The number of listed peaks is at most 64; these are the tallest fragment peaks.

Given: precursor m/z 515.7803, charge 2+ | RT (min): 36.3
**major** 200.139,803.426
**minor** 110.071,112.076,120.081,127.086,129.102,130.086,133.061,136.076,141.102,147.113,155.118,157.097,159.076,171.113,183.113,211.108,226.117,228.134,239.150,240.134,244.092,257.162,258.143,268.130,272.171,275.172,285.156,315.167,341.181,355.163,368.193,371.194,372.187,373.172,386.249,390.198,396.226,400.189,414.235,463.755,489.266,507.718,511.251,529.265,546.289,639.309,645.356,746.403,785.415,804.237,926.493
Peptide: NIGTVGVDQK (prob. 0.99)
Modifications: none; Chemical formula: C43H75N13O16; Calculated mass: 1029.5455 Da; Precursor error: +0.6 ppm; Matched intensity: 80%; Backbone bonds with an ion: 8 of 9; Protein's organism: Ramazzottius varieornatus
What each peak is:
y1	147.113
y2	275.172
y3	390.198
y4	489.266
y5	546.289
y6	645.356
y7	746.403
y8	803.426
b2	228.134
b3	285.156
y1-H2O	129.102
y1-NH3	130.086
y2-NH3	258.143
y3-H2O	372.187
y3-NH3	373.172
y5-NH3	529.265
y8-H2O	785.415
b2-NH3	211.108
b3-NH3	268.130
b4-H2O	368.193
a2	200.139
a3	257.162
internal VG	157.097
internal GT	159.076
internal IG	171.113
internal DQ	244.092
internal GTVG	315.167
internal VGVD	371.194

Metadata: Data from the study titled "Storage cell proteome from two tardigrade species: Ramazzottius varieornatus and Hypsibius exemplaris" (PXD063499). The study's record names Ramazzottius varieornatus and Hypsibius exemplaris. Two tardigrade species with different desiccation tolerance were compared by proteomics of their isolated storage cells, aiming to identify protein differences that could explain the tolerance disparity. Storage cells were isolated from starved adult animals of each species. The protein sample was treated with trypsin for digestion. Measured on Orbitrap Exploris 480 (HCD).